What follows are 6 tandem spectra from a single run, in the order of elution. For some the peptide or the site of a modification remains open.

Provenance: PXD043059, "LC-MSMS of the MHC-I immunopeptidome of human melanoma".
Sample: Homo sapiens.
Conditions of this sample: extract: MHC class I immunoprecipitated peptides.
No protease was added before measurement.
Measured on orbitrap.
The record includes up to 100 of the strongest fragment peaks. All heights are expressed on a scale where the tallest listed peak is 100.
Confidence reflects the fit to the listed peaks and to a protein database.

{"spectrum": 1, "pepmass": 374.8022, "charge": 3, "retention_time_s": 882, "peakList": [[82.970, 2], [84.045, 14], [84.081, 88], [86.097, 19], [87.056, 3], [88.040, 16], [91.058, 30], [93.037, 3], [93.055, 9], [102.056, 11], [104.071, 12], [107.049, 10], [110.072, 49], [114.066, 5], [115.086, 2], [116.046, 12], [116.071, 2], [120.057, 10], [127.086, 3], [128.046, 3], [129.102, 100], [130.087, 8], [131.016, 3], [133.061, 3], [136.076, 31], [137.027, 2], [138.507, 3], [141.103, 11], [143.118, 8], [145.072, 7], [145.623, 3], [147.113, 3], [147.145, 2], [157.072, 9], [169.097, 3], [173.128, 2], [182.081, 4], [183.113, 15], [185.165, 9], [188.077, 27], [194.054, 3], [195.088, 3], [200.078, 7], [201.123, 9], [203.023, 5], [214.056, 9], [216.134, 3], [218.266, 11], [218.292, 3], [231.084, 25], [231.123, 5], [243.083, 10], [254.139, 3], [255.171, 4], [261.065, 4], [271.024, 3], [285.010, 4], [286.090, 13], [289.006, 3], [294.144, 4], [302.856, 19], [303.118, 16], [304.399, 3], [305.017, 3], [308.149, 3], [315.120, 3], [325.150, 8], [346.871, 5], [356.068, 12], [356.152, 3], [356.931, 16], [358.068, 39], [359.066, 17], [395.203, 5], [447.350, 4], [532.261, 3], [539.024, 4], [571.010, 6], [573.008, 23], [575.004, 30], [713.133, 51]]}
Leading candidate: unknown
Measured neutral mass: 1121.385 Da

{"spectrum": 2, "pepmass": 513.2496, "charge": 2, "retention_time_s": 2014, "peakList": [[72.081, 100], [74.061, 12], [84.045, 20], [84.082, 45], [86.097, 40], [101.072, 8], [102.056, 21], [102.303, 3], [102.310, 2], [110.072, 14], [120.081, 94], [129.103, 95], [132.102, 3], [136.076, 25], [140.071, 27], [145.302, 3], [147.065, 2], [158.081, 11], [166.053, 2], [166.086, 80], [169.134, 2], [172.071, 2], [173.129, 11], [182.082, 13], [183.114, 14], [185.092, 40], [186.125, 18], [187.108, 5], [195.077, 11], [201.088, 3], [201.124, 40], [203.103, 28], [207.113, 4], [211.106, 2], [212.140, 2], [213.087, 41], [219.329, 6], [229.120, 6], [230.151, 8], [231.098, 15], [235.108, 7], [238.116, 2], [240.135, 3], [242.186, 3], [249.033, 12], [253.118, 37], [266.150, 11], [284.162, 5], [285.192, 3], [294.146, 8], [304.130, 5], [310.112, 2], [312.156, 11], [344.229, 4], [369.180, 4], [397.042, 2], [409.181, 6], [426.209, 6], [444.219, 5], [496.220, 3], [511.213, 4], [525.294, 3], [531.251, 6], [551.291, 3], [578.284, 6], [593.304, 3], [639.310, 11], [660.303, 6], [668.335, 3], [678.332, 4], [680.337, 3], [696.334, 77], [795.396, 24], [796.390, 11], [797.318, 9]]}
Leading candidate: ETVGKNGSSF
Match confidence: 98%
Error: +2.1 ppm
Bonds covered: 6 of 9
Measured neutral mass: 1024.485 Da
Residues whose order the peaks leave open: E1-T2, N6-S8
Fragment annotation: 72.08 is imm(V), 74.06 is imm(T), 84.05 is imm(E-18), 84.08 is imm(K-17), 102.06 is a1, 120.08 is imm(F), 166.09 is y1, 172.07 is internal NG, 173.13 is internal TV-28, 183.11 is internal TV-18, 186.13 is internal GK, 201.12 is internal TV, 203.10 is a2, 213.09 is b2-18, 231.10 is b2, 235.11 is y2-18, 253.12 is y2, 285.19 is internal VGK, 312.16 is b3-18, 369.18 is b4-18, 511.21 is y5, 639.31 is y6, 668.34 is b7-18, 678.33 is y7-18, 696.33 is y7, 795.40 is y8

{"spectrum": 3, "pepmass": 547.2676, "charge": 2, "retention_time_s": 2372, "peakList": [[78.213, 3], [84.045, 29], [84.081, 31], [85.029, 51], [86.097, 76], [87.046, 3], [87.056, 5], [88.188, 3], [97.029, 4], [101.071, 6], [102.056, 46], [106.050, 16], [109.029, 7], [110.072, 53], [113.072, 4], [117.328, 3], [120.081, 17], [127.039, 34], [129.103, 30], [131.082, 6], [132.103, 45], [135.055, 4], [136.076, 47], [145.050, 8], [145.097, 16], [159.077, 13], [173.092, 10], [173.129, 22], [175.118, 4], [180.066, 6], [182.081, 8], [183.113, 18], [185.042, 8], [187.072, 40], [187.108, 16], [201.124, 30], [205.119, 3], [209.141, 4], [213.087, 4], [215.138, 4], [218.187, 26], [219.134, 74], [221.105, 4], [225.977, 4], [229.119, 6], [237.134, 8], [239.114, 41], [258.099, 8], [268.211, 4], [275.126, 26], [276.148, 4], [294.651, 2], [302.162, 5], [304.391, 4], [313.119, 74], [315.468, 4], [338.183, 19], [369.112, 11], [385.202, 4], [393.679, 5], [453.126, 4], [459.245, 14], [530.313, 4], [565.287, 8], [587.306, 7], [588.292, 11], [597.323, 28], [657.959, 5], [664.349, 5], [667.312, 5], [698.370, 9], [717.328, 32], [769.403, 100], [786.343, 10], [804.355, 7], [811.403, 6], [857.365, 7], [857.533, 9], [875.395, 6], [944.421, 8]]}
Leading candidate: HHALEESASL
Match confidence: 98%
Error: +0.6 ppm
Bonds covered: 7 of 9
Measured neutral mass: 1092.521 Da
Residues whose order the peaks leave open: A3-L4
Fragment annotation: 84.05 is imm(E-18), 86.10 is imm(L/I), 102.06 is imm(E), 110.07 is imm(H), 132.10 is y1, 201.12 is y2-18, 219.13 is y2, 275.13 is b2, 294.65 is b5^2+, 393.68 is b7-18^2+, 459.25 is b4, 588.29 is b5, 717.33 is b6, 786.34 is b7-18, 804.36 is b7, 875.40 is b8, 944.42 is b9-18

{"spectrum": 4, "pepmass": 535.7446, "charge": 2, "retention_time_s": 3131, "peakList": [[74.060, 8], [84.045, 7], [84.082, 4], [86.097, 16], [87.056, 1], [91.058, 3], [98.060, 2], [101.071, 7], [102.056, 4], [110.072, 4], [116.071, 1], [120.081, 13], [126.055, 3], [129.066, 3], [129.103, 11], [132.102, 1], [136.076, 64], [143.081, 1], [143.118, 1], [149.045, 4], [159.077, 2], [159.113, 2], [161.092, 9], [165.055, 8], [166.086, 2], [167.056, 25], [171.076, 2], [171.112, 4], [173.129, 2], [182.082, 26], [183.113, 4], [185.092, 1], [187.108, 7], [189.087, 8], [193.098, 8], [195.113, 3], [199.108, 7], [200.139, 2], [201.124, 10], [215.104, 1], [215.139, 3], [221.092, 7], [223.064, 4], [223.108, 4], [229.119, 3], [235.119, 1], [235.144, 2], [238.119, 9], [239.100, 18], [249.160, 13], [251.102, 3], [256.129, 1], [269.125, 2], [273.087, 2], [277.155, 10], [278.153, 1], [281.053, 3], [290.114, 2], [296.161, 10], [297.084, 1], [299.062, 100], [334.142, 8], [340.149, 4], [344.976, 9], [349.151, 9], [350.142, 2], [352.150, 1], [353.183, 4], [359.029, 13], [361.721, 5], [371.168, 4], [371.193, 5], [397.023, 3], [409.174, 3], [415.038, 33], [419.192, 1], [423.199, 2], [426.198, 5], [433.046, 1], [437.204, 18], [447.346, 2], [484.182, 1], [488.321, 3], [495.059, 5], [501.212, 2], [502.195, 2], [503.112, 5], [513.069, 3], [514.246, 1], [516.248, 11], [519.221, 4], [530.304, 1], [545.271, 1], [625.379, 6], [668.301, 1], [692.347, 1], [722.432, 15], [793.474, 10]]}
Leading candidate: TSYGQPPTGY
Match confidence: 99%
Error: +2.8 ppm
Bonds covered: 7 of 9
Measured neutral mass: 1069.475 Da
Residues whose order the peaks leave open: T1-S2, Q5-P6
Fragment annotation: 74.06 is a1, 84.05 is imm(Q-17), 101.07 is imm(Q), 136.08 is imm(Y), 161.09 is a2, 171.08 is b2-18, 182.08 is y1, 189.09 is b2, 221.09 is y2-18, 238.12 is internal PTG-18, 239.10 is y2, 256.13 is internal PTG, 296.16 is internal PPT, 334.14 is b3-18, 340.15 is y3, 349.15 is internal YGQ, 352.15 is b3, 353.18 is internal PPTG, 409.17 is b4, 419.19 is y4-18, 437.20 is y4, 516.25 is y5-18, 519.22 is b5-18

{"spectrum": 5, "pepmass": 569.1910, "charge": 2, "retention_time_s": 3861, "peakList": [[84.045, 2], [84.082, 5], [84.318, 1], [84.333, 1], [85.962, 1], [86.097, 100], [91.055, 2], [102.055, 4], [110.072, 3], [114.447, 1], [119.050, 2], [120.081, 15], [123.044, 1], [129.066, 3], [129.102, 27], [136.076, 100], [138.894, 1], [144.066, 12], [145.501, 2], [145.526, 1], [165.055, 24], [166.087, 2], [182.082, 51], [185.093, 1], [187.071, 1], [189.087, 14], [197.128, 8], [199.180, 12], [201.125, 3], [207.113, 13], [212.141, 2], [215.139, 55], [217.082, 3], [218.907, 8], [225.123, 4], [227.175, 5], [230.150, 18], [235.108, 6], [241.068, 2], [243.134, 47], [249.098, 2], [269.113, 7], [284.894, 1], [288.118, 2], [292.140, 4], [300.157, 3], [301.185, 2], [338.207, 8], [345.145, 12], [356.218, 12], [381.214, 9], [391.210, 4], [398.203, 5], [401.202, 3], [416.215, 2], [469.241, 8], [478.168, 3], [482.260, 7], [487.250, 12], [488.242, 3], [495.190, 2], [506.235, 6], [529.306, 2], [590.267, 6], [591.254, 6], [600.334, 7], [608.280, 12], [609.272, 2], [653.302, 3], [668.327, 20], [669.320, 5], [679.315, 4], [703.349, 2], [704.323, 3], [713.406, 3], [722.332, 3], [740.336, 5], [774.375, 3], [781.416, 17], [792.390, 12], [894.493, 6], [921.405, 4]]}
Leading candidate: unidentified
Measured neutral mass: 1136.367 Da

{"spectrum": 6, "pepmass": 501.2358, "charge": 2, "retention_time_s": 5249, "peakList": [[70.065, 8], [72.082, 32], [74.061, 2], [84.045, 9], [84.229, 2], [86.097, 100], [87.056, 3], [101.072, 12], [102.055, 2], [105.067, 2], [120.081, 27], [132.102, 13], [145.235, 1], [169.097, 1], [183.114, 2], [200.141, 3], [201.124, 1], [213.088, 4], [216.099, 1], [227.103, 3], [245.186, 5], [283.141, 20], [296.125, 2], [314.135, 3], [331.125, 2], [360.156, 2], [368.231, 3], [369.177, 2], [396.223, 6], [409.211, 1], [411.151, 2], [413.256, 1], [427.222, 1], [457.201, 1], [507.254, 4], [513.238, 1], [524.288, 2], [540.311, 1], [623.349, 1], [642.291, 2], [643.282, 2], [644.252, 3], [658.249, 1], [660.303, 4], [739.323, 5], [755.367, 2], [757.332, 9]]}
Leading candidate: no reliable match
Measured neutral mass: 1000.457 Da